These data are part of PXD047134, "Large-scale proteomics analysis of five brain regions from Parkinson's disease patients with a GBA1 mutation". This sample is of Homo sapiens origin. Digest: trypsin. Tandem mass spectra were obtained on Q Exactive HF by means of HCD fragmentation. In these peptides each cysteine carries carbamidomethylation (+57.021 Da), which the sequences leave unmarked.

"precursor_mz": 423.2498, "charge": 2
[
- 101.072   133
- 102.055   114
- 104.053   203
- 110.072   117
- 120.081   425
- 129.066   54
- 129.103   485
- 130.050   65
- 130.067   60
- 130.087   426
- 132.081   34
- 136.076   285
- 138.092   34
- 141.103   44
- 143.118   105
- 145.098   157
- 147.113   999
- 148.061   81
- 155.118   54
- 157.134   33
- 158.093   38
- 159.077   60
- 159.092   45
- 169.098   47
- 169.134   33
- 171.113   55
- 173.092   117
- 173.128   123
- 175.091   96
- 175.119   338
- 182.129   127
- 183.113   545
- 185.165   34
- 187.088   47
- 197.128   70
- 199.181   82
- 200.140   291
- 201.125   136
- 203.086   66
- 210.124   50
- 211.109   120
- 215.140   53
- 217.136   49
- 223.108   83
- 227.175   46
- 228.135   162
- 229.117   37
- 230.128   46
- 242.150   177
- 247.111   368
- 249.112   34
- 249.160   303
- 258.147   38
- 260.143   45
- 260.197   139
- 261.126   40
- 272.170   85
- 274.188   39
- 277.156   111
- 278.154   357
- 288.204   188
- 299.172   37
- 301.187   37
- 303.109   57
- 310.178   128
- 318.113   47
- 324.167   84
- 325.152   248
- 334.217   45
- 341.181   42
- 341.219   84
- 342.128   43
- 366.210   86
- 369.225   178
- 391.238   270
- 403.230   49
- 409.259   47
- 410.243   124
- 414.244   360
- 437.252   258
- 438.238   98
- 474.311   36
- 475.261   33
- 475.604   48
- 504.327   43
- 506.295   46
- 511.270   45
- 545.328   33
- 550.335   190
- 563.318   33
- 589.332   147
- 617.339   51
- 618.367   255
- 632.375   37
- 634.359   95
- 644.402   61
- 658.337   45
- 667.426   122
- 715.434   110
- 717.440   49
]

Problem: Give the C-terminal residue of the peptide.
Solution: Residue: lysine (K).

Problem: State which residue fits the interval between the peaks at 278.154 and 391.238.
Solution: A gap of 113.084 fits leucine or isoleucine (L/I), residue mass 113.084.

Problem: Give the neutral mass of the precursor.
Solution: With 1.00728 as the proton mass, (m/z − 1.00728) × 2 = 844.485 Da.

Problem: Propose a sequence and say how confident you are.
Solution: {"QVNILMK": 0.99}

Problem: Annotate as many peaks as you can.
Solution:
147.11  y1
278.15  y2
391.24  y3
504.33  y4
618.37  y5
717.44  y6
228.14  b2
129.10  y1-H2O
130.09  y1-NH3
260.14  y2-H2O
261.13  y2-NH3
210.12  b2-H2O
211.11  b2-NH3
324.17  b3-H2O
325.15  b3-NH3
437.25  b4-H2O
438.24  b4-NH3
550.34  b5-H2O
101.07  a1
200.14  a2
414.24  parent-H2O++
341.22  internal NIL
104.05  imm(M)